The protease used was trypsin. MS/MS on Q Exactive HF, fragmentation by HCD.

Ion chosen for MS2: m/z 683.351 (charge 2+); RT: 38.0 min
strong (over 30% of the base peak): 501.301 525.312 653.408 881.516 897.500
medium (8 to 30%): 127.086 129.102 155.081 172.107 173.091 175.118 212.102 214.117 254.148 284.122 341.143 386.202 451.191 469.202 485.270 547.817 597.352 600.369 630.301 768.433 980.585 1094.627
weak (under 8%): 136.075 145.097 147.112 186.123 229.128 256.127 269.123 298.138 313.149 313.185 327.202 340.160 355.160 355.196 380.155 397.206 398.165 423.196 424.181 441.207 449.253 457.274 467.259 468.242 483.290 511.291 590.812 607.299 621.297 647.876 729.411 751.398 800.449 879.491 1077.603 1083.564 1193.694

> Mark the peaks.
| m/z | ion |
|---|---|
| 129.10 | y1-H2O |
| 147.11 | y1 |
| 212.10 | int GGP |
| 254.15 | int VPG |
| 256.13 | int PGT |
| 269.12 | int GGPG |
| 284.12 | int PGE |
| 298.14 | int EPA |
| 340.16 | b5 |
| 341.14 | int GPGE |
| 355.16 | int GEPA |
| 355.20 | int VPGT |
| 397.21 | int PAEV |
| 441.21 | a6 |
| 449.25 | y9(2+) |
| 451.19 | b6-H2O |
| 469.20 | b6 |
| 483.29 | y5-H2O |
| 501.30 | y5 |
| 590.81 | y12(2+) |
| 600.37 | y6 |
| 729.41 | y7 |
| 800.45 | y8 |
| 879.49 | y9-H2O |
| 897.50 | y9 |
| 1083.56 | y11 |

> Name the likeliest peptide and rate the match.
AGGPGEPAEVPGTVK - firm, 99%

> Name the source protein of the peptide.
Titin (Ttn, A2ASS6), residues 31901 to 31915.

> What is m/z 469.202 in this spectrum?
m/z 469.202 represents b6, namely the first 6 residues (AGGPGE), charge 1+.

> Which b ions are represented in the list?
b5 and b6.